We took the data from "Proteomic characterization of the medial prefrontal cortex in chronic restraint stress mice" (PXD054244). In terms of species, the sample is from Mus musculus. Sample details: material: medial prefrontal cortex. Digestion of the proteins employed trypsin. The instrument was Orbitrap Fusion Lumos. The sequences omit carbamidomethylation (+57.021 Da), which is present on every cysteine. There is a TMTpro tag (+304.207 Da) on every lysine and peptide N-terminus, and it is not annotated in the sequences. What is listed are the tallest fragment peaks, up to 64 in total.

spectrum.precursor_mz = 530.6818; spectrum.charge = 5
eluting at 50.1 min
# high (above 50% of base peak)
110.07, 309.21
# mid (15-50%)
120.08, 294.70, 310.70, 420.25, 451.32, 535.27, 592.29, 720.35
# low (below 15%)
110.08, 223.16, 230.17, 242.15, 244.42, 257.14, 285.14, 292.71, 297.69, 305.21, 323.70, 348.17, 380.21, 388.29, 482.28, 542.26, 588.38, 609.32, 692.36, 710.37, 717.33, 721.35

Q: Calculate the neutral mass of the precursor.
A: Subtract 1.00728 from the m/z and multiply the result by 5: 2648.373 Da.

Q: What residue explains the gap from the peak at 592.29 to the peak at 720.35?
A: The peaks are 128.06 apart, matching glutamine (Q) with residue mass 128.06.

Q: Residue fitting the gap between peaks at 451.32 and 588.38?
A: The two peaks differ by 137.06; this matches histidine (H), residue mass 137.06.

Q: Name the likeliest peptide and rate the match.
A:
- DDGQLFHIDFGHFLDHK (confidence 0.99)

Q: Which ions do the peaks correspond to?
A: 110.07: imm. H, 120.08: imm. F, 242.15: int. QL, 257.14: int. FH-CO, 285.14: int. FH, 294.70: y2(2+), 305.21: tag ion, 420.25: b1, 451.32: y1, 482.28: y5(2+), 535.27: b2, 588.38: y2, 592.29: b3, 692.36: a4, 710.37: y9(2+), 720.35: b4

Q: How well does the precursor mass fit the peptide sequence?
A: Referenced to the computed m/z of 530.6799, the error is +3.5 ppm.

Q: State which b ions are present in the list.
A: b1, b2, b3 and b4.

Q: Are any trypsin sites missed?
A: No.